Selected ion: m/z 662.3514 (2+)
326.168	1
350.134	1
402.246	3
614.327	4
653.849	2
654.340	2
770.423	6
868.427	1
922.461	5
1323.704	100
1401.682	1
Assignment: [-17.0265]-QITIDRPDIGGR
Match confidence: fairly high, 90%
Chemical formula: C56H94N18O19
Monoisotopic mass: 1322.6943 Da
Explained intensity: 97%
Bonds covered: 4 of 11
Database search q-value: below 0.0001
Protein: Mitochondrial inner membrane m-AAA protease component yta12 (yta12, Q9HGM3)
Protein positions: 461-472
Observed mass: 1322.688 Da
Order not fixed by the main ion series: Q1-T3, I4-D5, P7-D8, I9-R12
Fragment matches:
326.168 → b3
402.246 → y4
614.327 → y6
653.849 → p-NH3 2+
770.423 → y7
868.427 → y8-NH3
922.461 → b8
1323.704 → p

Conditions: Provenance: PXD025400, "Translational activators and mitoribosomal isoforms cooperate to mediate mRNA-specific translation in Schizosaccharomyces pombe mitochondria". Sample from Schizosaccharomyces pombe 927. Anti-cMyc immunoprecipitation from mitochondria (Mg2+), short SDS-PAGE migration, Coomassie staining, in-gel trypsin digestion; nanoElute C18 Aurora column 100 min gradient, timsTOF Pro PASEF DDA, m/z 100-1700. Conditions of this sample: material: mitochondria; extract: anti-cMyc immunoprecipitate. Protease: trypsin. Data acquired on timsTOF Pro.